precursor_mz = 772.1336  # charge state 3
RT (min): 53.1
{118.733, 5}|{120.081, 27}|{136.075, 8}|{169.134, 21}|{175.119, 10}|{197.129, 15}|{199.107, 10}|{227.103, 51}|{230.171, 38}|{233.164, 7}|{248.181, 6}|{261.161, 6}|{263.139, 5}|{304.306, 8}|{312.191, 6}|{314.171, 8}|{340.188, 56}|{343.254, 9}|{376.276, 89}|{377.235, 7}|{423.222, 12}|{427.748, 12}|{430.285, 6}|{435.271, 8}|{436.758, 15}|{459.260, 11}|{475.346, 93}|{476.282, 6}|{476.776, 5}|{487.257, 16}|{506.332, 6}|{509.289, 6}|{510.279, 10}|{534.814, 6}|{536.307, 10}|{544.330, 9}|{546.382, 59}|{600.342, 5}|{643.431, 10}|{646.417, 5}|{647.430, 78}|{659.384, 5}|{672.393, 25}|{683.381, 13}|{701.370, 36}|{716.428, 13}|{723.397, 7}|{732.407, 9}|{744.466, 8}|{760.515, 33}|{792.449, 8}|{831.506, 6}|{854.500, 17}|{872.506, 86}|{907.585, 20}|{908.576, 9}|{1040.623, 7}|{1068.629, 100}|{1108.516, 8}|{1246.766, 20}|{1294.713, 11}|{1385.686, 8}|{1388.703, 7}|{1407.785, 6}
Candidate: (+229.16)-TVNQVTPVPELFLTAVK(+229.16) (very strong)
Elemental formula: C102[13C]8H182N22[15N]2O29
Theoretical neutral mass: 2313.3714 Da
Share of listed intensity explained: 75%
Bonds covered: 12 of 16
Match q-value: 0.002
Source protein: Presequence protease, mitochondrial (Pitrm1, A0A0G2K6D5)
Residues: 49-65
Protein's organism: Rattus norvegicus
Neutral mass: 2313.379 Da
Residues the ladder does not order: T1-V2, V5-T6, P7-V8, P9-E10
Peak labels: 120.081 = imm(F) | 169.134 = internal-PV-CO | 197.129 = internal-PV | 199.107 = internal-TP | 227.103 = internal-PE | 230.171 = intact tag | 233.164 = internal-LF-CO | 261.161 = internal-LF | 340.188 = internal-PEL | 376.276 = y1+ | 423.222 = internal-PVPE | 430.285 = b2+ | 475.346 = y2+ | 487.257 = internal-PELF | 536.307 = internal-PVPEL | 544.330 = b3+ | 546.382 = y3+ | 600.342 = internal-PELFL | 647.430 = y4+ | 672.393 = b4+ | 683.381 = internal-PVPELF | 760.515 = y5+ | 854.500 = b6-H2O+ | 872.506 = b6+ | 907.585 = y6+ | 1068.629 = b8+ | 1246.766 = y9+ | 1294.713 = b10+

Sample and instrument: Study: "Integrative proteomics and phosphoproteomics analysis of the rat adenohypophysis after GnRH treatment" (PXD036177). Origin (species): Rattus norvegicus. Sample conditions: material: adenohypophysis; multiplexed conditions: negative control and GnRH (gonadorelin) treated. Cleaved with trypsin. How were the spectra acquired? On Q Exactive HF, using HCD.